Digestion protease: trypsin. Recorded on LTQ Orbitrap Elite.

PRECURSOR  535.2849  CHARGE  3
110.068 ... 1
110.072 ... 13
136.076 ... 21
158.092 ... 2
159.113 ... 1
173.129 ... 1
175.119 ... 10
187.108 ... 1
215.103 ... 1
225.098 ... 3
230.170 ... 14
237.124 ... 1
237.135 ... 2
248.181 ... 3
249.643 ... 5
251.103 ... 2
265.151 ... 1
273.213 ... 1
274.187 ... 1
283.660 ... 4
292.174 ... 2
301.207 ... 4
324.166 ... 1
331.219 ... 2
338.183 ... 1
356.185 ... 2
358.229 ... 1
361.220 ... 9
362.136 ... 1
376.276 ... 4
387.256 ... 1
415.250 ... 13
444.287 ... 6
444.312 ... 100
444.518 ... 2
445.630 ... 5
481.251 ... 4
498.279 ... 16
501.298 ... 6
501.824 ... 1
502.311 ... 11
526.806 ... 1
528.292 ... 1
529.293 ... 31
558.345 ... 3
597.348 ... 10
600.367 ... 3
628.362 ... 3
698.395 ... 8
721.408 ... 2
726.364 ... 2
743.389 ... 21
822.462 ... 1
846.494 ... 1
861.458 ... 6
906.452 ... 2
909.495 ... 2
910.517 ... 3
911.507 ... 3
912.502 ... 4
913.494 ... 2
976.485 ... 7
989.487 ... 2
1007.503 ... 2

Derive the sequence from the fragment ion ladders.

Neutral mass 1602.833 Da (precursor m/z 535.2849, 3+).

Here is the y series, read from the C-terminus and starting from water plus a proton (19.018):
y1 175.119: +156.101 = R
y2 274.187: +99.068 = V
y3 361.220: +87.033 = S
y4 498.279: +137.059 = H
y5 597.348: +99.069 = V
y6 698.395: +101.047 = T
y7 861.458: +163.063 = Y
y8 976.485: +115.027 = D
Last y ion to whole peptide (MH+): 627.36 = a gap, not read here

In the b series, reading runs from the N-terminus and begins at a proton (1.007):
b1 301.207: +300.200 = A with the terminal +229.16
b2 415.250: +114.043 = N
b3 529.293: +114.043 = N
b4 628.362: +99.069 = V
b5 743.389: +115.027 = D
b6 906.452: +163.063 = Y
b7 1007.503: +101.051 = T

Record: peptide [TMT6plex]-ANNVDYTVHSVR, matched; mass 1602.832 Da, calculated.

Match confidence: firm
Identified fragments: {"b3": 529.29, "b5": 743.39, "imm Y": 136.08, "y4": 498.28, "whole tag": 230.17, "imm H": 110.07, "b2": 415.25, "y1": 175.12, "y5": 597.35, "y3": 361.22, "y6": 698.40, "y8": 976.49, "a3": 501.30, "y7": 861.46, "y4²⁺": 249.64, "b1": 301.21, "y4-NH3": 481.25, "a4": 600.37, "b4": 628.36, "int. HS": 225.10, "b6": 906.45, "y1-NH3": 158.09, "int. VH": 237.14, "b5-NH3": 726.36, "b7-H2O": 989.49, "b7": 1007.50, "int. SV-CO": 159.11, "int. VHS": 324.17, "a1": 273.21, "int. TVH": 338.18, "a2": 387.26, "int. SV": 187.11, "int. VD": 215.10, "y2": 274.19}